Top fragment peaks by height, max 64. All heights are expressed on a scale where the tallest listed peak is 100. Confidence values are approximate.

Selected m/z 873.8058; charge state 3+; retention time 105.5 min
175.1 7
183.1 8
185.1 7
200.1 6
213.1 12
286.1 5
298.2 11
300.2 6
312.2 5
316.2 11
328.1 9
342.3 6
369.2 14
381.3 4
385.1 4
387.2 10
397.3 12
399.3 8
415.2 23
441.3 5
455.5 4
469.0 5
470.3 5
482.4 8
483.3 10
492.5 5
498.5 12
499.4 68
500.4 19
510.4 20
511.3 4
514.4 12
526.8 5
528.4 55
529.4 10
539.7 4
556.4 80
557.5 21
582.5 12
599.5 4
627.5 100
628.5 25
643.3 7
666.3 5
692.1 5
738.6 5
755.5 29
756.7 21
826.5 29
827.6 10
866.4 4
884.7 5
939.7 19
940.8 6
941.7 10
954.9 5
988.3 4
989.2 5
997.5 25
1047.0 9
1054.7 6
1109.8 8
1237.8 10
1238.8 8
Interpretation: EADVLVPTVTDEIGAGLLAQAGPNLR
Estimated confidence: confident
Formula: C114H191N31O39
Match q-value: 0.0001
Protein: D-glycerate dehydrogenase (BK022_06510, A0A1S1P7U0)
Species: Methylorubrum extorquens
Order taken from the database: E1-D3, V6-I13, G14-L17, Q20-A21, P23-L25
Peak annotations: 175.1 = y1, 298.2 = b3-H2O, 316.2 = b3, 397.3 = b4-H2O, 415.2 = b4, 470.3 = y9++, 482.4 = y4-NH3, 499.4 = y4, 510.4 = b5-H2O, 511.3 = b5-H2O 13C, 528.4 = b5, 529.4 = b5 13C, 556.4 = y5, 557.5 = y5 13C, 627.5 = y6 or b6, 692.1 = b13++, 755.5 = y7, 826.5 = y8, 827.6 = y8 13C, 939.7 = y9, 940.8 = y9 13C, 997.5 = y20++ or b20++, 1047.0 = y21++, 1237.8 = y13, 1238.8 = y13 13C

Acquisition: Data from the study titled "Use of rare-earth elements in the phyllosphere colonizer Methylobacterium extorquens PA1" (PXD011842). Species of origin: Methylorubrum extorquens PA1. Sample conditions: strain: PA1; material: bacterial cells. The proteins were cleaved with trypsin. Instrument = Orbitrap Fusion; fragmentation = HCD. Fragment tolerance: 0.5 m/z.